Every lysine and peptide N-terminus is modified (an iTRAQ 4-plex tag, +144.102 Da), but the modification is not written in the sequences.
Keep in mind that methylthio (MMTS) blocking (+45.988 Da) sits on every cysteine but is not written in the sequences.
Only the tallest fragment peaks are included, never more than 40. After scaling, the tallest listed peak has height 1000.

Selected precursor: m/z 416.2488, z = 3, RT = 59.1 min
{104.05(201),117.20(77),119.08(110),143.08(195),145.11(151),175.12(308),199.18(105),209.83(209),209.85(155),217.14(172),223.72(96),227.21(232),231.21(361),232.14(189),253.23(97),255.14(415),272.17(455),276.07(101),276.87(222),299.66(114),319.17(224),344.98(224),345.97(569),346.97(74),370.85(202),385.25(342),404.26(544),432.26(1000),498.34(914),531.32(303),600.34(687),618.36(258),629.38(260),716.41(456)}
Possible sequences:
1. SSLVSMILPR: 99%
Calculated mass: 1245.7237 Da | Explained intensity: 67% | Bond coverage: 9 of 9 | Termini: one end was not made by the enzyme | Order not fixed by the main ion series: none
Explained peaks: 104.05 is M immonium, 145.11 is intact tag, 175.12 is y(1), 232.14 is b(1), 255.14 is y(2)-17, 272.17 is y(2), 319.17 is b(2), 385.25 is y(3), 404.26 is a(3), 432.26 is b(3), 498.34 is y(4), 531.32 is b(4), 600.34 is b(5)-18, 618.36 is b(5), 629.38 is y(5), 716.41 is y(6)

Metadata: Species in the dataset: Triticum aestivum and Triticum turgidum subsp. durum. The digesting enzyme was trypsin. MS instrument: Q Exactive HF.